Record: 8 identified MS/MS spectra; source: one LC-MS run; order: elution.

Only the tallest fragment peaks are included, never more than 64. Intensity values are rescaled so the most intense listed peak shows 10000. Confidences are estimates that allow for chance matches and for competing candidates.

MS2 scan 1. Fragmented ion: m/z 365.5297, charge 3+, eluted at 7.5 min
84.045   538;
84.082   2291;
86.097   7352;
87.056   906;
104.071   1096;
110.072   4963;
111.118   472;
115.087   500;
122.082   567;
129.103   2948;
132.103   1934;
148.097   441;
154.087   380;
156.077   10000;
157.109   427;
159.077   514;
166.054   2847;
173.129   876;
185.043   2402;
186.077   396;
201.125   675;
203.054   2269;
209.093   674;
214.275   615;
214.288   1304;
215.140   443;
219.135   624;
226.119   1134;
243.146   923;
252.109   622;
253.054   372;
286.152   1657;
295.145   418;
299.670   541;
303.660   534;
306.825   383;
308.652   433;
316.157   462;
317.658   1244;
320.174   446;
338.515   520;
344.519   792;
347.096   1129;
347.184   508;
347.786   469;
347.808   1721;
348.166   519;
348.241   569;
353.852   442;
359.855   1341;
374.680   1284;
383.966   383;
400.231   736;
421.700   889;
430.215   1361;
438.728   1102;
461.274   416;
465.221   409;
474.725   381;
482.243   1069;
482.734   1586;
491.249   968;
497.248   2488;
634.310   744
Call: REPNHNKSL
ID confidence: high
Monoisotopic mass: 1093.5629 Da | Mass error: +4.0 ppm | Protein match: Vasculin (GPBP1, Q86WP2) | Location: 146-154 | Taxon: Homo sapiens | Observed mass: 1093.567 Da
Matched peaks:
* 132.103 = y1 +L
* 219.135 = y2 +S
* 461.274 = y4 +NK
* 299.670 = y5²⁺ +H
* 286.152 = b2 +RE
* 497.248 = b4 +PN
* 634.310 = b5 +H
* 317.658 = b5²⁺
* 374.680 = b6²⁺ +N
* 438.728 = b7²⁺ +K
* 482.243 = b8²⁺ +S
* 201.125 = y2-H2O
* 308.652 = b5-H2O²⁺
* 430.215 = b7-NH3²⁺
* 359.855 = parent-NH3³⁺
* 84.045 = immonium E-H2O
* 84.082 = immonium K-NH3
* 86.097 = immonium L/I
* 87.056 = immonium N
* 110.072 = immonium H

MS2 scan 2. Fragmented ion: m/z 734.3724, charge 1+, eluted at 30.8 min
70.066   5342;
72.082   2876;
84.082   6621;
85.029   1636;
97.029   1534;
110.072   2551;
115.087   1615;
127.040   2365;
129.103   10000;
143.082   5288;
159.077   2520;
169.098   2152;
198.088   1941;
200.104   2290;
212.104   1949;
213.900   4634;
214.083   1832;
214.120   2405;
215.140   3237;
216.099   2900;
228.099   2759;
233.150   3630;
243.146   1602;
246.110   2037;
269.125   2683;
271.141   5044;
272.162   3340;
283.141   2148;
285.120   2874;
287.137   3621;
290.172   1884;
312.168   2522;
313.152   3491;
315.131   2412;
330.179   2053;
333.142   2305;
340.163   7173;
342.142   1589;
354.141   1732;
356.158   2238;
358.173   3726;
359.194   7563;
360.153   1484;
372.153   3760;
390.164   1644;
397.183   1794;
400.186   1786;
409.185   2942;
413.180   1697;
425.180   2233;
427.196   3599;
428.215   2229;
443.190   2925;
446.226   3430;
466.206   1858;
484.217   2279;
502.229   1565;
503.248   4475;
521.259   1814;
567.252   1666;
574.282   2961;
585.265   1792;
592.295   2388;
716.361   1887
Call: AAAGSSGTL
ID confidence: high
Monoisotopic mass: 733.3606 Da | Mass error: +6.1 ppm | Protein match: Androgen receptor (AR, P10275) | Location: 331-339 | Taxon: Homo sapiens | Observed mass: 733.365 Da
Matched peaks:
* 233.150 = y2 +TL
* 290.172 = y3 +G
* 521.259 = y6 +GSS
* 592.295 = y7 +A
* 143.082 = b2 +AA
* 214.120 = b3 +A
* 271.141 = b4 +G
* 358.173 = b5 +S
* 502.229 = b7 +SG
* 215.140 = y2-H2O
* 272.162 = y3-H2O
* 359.194 = y4-H2O
* 446.226 = y5-H2O
* 503.248 = y6-H2O
* 574.282 = y7-H2O
* 340.163 = b5-H2O
* 427.196 = b6-H2O
* 484.217 = b7-H2O
* 585.265 = b8-H2O
* 115.087 = a2
* 243.146 = a4
* 330.179 = a5
* 716.361 = parent-H2O
* 198.088 = AGS-H2O internal
* 200.104 = AAG internal
* 216.099 = AGS internal
* 228.099 = SGT-H2O internal
* 246.110 = SGT internal
* 287.137 = AAGS internal
* 333.142 = SSGT internal

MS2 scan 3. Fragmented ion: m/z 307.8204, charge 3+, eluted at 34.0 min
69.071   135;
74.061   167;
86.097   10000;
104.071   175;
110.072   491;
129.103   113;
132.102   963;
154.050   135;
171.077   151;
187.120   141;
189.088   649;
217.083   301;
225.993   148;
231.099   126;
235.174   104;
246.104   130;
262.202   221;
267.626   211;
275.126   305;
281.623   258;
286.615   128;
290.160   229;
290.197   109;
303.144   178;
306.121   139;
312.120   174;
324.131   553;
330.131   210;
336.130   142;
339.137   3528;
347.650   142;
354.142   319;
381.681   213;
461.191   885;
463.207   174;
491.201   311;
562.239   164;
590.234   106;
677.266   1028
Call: SEHHADLL
ID confidence: high
Monoisotopic mass: 920.4352 Da | Mass error: +4.5 ppm | Protein match: Centromere protein F (CENPF, P49454) | Location: 2327-2334 | Taxon: Homo sapiens | Observed mass: 920.439 Da
Matched peaks:
* 132.102 = y1 +L
* 217.083 = b2 +SE
* 354.142 = b3 +H
* 491.201 = b4 +H
* 246.104 = b4²⁺
* 562.239 = b5 +A
* 281.623 = b5²⁺
* 677.266 = b6 +D
* 339.137 = b6²⁺
* 336.130 = b3-H2O
* 330.131 = b6-H2O²⁺
* 189.088 = a2
* 463.207 = a4
* 275.126 = HH internal
* 324.131 = HAD internal
* 461.191 = HHAD internal
* 86.097 = immonium L/I
* 110.072 = immonium H

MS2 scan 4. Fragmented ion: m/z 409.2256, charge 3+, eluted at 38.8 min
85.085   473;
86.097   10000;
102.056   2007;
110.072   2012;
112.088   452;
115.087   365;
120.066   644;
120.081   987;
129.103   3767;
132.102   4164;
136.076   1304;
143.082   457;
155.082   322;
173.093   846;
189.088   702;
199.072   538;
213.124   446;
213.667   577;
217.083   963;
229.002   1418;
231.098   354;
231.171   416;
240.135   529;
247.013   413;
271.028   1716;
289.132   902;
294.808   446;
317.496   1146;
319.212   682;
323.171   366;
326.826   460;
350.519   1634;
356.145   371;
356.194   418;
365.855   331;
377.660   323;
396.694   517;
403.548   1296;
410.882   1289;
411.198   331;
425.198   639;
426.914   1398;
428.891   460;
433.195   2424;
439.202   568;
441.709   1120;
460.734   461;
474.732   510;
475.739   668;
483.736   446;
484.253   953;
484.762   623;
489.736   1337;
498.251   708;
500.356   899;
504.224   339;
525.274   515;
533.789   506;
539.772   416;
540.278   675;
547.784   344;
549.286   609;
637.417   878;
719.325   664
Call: KEDSEHRLVL
ID confidence: high
Monoisotopic mass: 1224.6463 Da | Mass error: +7.1 ppm | Protein match: Pericentrin (PCNT, O95613) | Location: 1354-1363 | Taxon: Homo sapiens | Observed mass: 1224.655 Da
Matched peaks:
* 132.102 = y1 +L
* 231.171 = y2 +V
* 500.356 = y4 +RL
* 637.417 = y5 +H
* 319.212 = y5²⁺
* 484.762 = y8²⁺ +DSE
* 549.286 = y9²⁺ +E
* 441.709 = b7²⁺
* 498.251 = b8²⁺ +L
* 547.784 = b9²⁺ +V
* 540.278 = y9-H2O²⁺
* 240.135 = b2-H2O
* 356.145 = b3-NH3
* 433.195 = b7-NH3²⁺
* 489.736 = b8-NH3²⁺
* 403.548 = parent-NH3³⁺
* 189.088 = SE-CO internal
* 199.072 = SE-H2O internal
* 217.083 = SE internal
* 86.097 = immonium L/I
* 102.056 = immonium E
* 110.072 = immonium H
* 112.088 = immonium R-NH3

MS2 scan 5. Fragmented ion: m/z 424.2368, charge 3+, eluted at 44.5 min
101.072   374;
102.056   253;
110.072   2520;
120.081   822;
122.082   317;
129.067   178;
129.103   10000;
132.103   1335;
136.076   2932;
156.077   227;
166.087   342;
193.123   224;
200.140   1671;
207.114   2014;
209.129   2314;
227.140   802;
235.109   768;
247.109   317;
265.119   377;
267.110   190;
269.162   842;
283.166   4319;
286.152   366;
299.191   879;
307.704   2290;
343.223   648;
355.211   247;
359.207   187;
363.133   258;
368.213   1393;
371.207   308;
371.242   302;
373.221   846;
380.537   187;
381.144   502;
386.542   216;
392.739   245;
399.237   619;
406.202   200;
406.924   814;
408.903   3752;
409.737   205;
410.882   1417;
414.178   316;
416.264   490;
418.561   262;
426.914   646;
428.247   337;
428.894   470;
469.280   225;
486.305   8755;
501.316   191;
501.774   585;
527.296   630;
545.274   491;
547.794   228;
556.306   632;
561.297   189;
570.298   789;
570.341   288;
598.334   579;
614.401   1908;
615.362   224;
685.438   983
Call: RELQAKFEHL
ID confidence: high
Monoisotopic mass: 1269.6830 Da | Mass error: +4.4 ppm | Protein match: Septin-10 (SEPTIN10, Q9P0V9) | Location: 386-395 | Taxon: Homo sapiens | Observed mass: 1269.689 Da
Matched peaks:
* 132.103 = y1 +L
* 269.162 = y2 +H
* 545.274 = y4 +FE
* 286.152 = b2 +RE
* 399.237 = b3 +L
* 527.296 = b4 +Q
* 598.334 = b5 +A
* 501.774 = b8²⁺ +KFE
* 428.247 = b7-H2O²⁺
* 561.297 = b9-H2O²⁺
* 371.242 = a3
* 570.341 = a5
* 418.561 = parent-NH3³⁺
* 101.072 = immonium Q
* 102.056 = immonium E
* 110.072 = immonium H
* 120.081 = immonium F

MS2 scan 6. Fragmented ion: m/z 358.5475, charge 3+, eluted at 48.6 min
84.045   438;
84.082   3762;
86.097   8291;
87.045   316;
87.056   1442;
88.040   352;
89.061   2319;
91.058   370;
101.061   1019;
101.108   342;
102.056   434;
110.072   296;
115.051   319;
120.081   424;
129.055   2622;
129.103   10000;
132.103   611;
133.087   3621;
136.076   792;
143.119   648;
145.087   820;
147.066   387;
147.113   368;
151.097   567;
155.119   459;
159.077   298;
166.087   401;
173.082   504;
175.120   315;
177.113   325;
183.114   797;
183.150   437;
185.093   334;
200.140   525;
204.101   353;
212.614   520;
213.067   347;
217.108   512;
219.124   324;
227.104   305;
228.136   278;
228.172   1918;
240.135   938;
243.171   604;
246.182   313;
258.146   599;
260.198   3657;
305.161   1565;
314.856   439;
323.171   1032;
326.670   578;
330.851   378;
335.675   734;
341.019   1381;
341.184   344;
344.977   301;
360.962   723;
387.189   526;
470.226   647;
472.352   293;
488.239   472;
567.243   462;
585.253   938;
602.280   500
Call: KEETNIVKL
ID confidence: high
Monoisotopic mass: 1072.6128 Da | Mass error: +7.3 ppm | Protein match: A-kinase anchor protein 9 (AKAP9, Q99996) | Location: 1423-1431 | Taxon: Homo sapiens | Observed mass: 1072.621 Da
Matched peaks:
* 132.103 = y1 +L
* 260.198 = y2 +K
* 472.352 = y4 +IV
* 258.146 = b2 +KE
* 387.189 = b3 +E
* 488.239 = b4 +T
* 602.280 = b5 +N
* 243.171 = y2-NH3
* 240.135 = b2-H2O
* 185.093 = b3-H2O²⁺
* 470.226 = b4-H2O
* 585.253 = b5-NH3
* 101.108 = a1
* 84.045 = immonium E-H2O
* 84.082 = immonium K-NH3
* 86.097 = immonium L/I
* 87.056 = immonium N
* 102.056 = immonium E

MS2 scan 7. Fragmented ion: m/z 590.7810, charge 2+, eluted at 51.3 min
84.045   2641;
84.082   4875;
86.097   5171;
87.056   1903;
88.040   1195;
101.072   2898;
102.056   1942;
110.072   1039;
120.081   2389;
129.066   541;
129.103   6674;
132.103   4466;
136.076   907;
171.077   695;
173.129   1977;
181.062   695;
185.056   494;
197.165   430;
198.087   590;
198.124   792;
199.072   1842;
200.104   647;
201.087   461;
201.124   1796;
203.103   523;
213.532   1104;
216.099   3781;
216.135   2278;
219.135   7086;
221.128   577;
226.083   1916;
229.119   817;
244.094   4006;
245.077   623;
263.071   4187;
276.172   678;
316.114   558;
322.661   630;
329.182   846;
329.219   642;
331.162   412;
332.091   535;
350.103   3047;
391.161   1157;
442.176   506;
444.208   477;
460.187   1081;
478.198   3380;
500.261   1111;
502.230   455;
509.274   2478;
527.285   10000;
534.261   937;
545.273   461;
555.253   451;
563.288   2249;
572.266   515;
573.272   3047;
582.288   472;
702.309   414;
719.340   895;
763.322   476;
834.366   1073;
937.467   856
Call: NEFKDEAQSL
ID confidence: high
Monoisotopic mass: 1179.5408 Da | Mass error: +5.6 ppm | Protein match: PDZ domain-containing protein 8 (PDZD8, Q8NEN9) | Location: 509-518 | Taxon: Homo sapiens | Observed mass: 1179.547 Da
Matched peaks:
* 132.103 = y1 +L
* 219.135 = y2 +S
* 937.467 = y8
* 244.094 = b2 +NE
* 391.161 = b3 +F
* 763.322 = b6 +KDE
* 834.366 = b7 +A
* 201.124 = y2-H2O
* 329.182 = y3-H2O
* 226.083 = b2-H2O
* 502.230 = b4-NH3
* 87.056 = a1
* 216.099 = a2
* 316.114 = DEA internal
* 444.208 = KDEA internal
* 84.045 = immonium E-H2O
* 84.082 = immonium K-NH3
* 86.097 = immonium L/I
* 88.040 = immonium D
* 101.072 = immonium Q
* 102.056 = immonium E
* 120.081 = immonium F

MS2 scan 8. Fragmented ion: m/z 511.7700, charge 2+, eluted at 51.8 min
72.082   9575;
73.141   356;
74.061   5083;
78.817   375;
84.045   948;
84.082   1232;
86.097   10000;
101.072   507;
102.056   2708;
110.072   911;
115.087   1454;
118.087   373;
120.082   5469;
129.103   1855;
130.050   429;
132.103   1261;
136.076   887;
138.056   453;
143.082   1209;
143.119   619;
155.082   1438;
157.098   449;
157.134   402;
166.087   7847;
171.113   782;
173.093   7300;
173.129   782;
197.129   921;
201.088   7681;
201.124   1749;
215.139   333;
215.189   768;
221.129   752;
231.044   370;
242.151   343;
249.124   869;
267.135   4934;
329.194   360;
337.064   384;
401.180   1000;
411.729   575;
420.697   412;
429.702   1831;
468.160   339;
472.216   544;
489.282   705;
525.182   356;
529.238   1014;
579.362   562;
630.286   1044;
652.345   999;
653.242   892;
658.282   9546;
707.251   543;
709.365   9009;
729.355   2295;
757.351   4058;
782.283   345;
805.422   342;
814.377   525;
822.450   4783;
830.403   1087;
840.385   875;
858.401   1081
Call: AEIGYRNSL
ID confidence: high
Monoisotopic mass: 1021.5193 Da | Mass error: +6.0 ppm | Protein match: Dual specificity protein kinase TTK (TTK, P33981) | Location: 251-259 | Taxon: Homo sapiens | Observed mass: 1021.525 Da
Matched peaks:
* 132.103 = y1 +L
* 489.282 = y4 +RNS
* 652.345 = y5 +Y
* 709.365 = y6 +G
* 822.450 = y7 +I
* 411.729 = y7²⁺
* 201.088 = b2 +AE
* 201.124 = y2-H2O
* 805.422 = y7-NH3
* 173.093 = a2
* 84.045 = immonium E-H2O
* 86.097 = immonium L/I
* 102.056 = immonium E
* 136.076 = immonium Y
Probable second peptide in the scan: REDAGEVTF (2+), giving y1 166.087, y2 267.135, b3 401.180, b4 472.216, b5 529.238, b6 658.282, b7 757.351, b8 858.401

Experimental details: Organism(s): Homo sapiens. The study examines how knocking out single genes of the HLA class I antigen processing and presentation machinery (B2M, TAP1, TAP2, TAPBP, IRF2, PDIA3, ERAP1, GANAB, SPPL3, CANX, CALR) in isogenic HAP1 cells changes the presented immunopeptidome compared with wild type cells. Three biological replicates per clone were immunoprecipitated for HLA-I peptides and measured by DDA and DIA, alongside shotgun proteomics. The sample: strain: HAP1; material: cultured cells; extract: HLA class I immunopeptides (W6/32 immunoprecipitation). Protease: none. Spectra from Q Exactive HF, fragmentation method HCD.